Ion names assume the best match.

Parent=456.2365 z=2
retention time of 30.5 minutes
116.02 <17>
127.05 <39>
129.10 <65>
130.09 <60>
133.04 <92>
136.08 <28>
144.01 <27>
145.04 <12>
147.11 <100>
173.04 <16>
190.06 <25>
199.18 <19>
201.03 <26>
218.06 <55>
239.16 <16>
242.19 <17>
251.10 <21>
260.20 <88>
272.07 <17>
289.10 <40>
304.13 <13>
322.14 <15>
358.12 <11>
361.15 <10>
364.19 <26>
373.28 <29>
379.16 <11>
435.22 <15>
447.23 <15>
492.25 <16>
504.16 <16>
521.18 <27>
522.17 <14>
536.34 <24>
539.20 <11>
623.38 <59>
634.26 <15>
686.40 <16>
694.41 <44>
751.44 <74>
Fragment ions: 129.10 -> y1-H2O; 130.09 -> y1-NH3; 133.04 -> a1; 136.08 -> imm. Y; 147.11 -> y1; 190.06 -> a2; 218.06 -> b2; 242.19 -> y2-H2O; 251.10 -> internal-SY; 260.20 -> y2; 289.10 -> b3; 304.13 -> internal-ASY-H2O; 322.14 -> internal-ASY; 358.12 -> b4-H2O; 364.19 -> internal-SYI; 373.28 -> y3; 379.16 -> internal-GASY; 435.22 -> internal-ASYI; 447.23 -> parent-H2O^2+; 521.18 -> b5-H2O; 536.34 -> y4; 539.20 -> b5; 623.38 -> y5; 634.26 -> b6-H2O; 694.41 -> y6; 751.44 -> y7
Rank 1: C[Carbamidomethyl]GASYILK
Conf.: 0.99
Formula: C40H66N10O12S
Monoisotopic mass: 910.4582 Da
Mass error: +0.2 ppm
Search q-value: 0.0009
Measured neutral mass: 910.458 Da
Order not shown by the fragments: none

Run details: Enzyme used for proteolysis: trypsin. Measurements were performed with Q Exactive Plus as the instrument.